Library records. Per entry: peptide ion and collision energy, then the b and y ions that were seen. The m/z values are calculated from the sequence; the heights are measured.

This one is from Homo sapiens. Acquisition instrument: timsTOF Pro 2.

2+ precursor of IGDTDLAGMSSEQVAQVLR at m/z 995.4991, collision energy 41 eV
387.271 / 31 "y3"
502.214 / 57 "b5"
515.330 / 99 "y4"
586.367 / 74 "y5"
615.298 / 58 "b6"
685.436 / 82 "y6"
686.336 / 100 "b7"
743.357 / 50 "b8"
874.398 / 61 "b9"
942.537 / 42 "y8"
1048.462 / 18 "b11"
1116.601 / 89 "y10"
1247.641 / 14 "y11"
1304.663 / 55 "y12"
1375.700 / 18 "y13"
1404.631 / 14 "b14"
1488.784 / 14 "y14"

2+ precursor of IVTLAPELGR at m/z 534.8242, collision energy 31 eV
314.207 / 36 "b3"
345.224 / 23 "y3"
474.267 / 79 "y4"
571.320 / 73 "y5"
642.357 / 31 "y6"
755.441 / 63 "y7"
856.489 / 100 "y8"
955.557 / 38 "y9"

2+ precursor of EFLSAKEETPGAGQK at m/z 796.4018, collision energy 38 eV
275.171 / 19 "y2"
277.118 / 29 "b2"
332.193 / 17 "y3"
390.202 / 4 "b3"
403.230 / 39 "y4"
460.251 / 28 "y5"
477.234 / 19 "b4"
548.271 / 9 "b5"
557.304 / 100 "y6"
658.352 / 39 "y7"
676.366 / 15 "b6"
787.394 / 15 "y8"
805.409 / 8 "b7"
916.437 / 22 "y9"
934.452 / 20 "b8"
1035.499 / 17 "b9"
1044.532 / 15 "y10"
1115.569 / 5 "y11"
1202.601 / 23 "y12"
1260.611 / 14 "b12"
1315.685 / 30 "y13"
1317.632 / 9 "b13"

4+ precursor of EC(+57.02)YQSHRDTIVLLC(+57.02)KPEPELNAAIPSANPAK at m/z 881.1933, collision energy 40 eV
290.081 / 34 "b2"
315.203 / 44 "y3"
342.687 / 15 "y7++"
399.229 / 18 "y8++"
429.246 / 33 "y4"
453.144 / 44 "b3"
500.283 / 30 "y5"
527.288 / 17 "y11++"
538.714 / 15 "b8++"
587.315 / 43 "y6"
589.238 / 29 "b9++"
645.780 / 23 "b10++"
684.367 / 100 "y7"
695.314 / 27 "b11++"
751.856 / 14 "b12++"
797.452 / 6 "y8"
808.398 / 47 "b13++"
809.925 / 13 "y16++"
868.489 / 24 "y9"
888.414 / 12 "b14++"
939.526 / 6 "y10"
952.461 / 43 "b15++"
953.988 / 31 "y18++"
961.394 / 18 "b7"
1010.530 / 24 "y19++"
1053.569 / 16 "y11"
1065.509 / 14 "b17++"
1067.072 / 17 "y20++"
1116.606 / 36 "y21++"
1235.099 / 23 "b20++"
1290.553 / 6 "b10"
1327.639 / 25 "b22++"
1363.157 / 7 "b23++"